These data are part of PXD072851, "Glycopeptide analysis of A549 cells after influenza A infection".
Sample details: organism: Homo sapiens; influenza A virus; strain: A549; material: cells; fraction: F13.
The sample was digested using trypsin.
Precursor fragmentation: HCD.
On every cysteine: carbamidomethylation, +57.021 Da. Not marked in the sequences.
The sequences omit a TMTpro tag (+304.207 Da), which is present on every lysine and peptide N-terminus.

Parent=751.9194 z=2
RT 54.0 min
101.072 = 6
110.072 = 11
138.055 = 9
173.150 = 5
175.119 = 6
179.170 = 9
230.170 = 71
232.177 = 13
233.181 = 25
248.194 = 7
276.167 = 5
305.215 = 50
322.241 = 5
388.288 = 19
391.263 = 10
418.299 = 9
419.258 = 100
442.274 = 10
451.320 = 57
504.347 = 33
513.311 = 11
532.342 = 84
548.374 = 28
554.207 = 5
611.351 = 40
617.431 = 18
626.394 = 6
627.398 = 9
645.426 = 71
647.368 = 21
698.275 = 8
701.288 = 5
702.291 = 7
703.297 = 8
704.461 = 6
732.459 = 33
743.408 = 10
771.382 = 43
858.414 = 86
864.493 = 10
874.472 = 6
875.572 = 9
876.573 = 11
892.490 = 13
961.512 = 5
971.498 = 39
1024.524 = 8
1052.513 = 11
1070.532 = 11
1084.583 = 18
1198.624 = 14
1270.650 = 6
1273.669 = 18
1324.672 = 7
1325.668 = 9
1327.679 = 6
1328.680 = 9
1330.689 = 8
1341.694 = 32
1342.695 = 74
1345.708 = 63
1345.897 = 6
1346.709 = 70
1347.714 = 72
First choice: NLLSCCK
Reliability: 80%
Alternative assignments: NILSCCK (20%)
The I/L forms fit the peaks equally well.
Measured neutral mass: 1501.824 Da
Labelled peaks (best match): 451.320 y_1, 611.351 y_2, 771.382 y_3, 858.414 y_4, 971.498 y_5, 1084.583 y_6, 419.258 b_1, 532.342 b_2, 645.426 b_3, 732.459 b_4, 892.490 b_5, 1052.513 b_6, 874.472 b_5-H2O, 391.263 a_1, 504.347 a_2, 617.431 a_3, 704.461 a_4, 864.493 a_5, 1024.524 a_6, 743.408 p-NH3(2+), 305.215 cleaved tag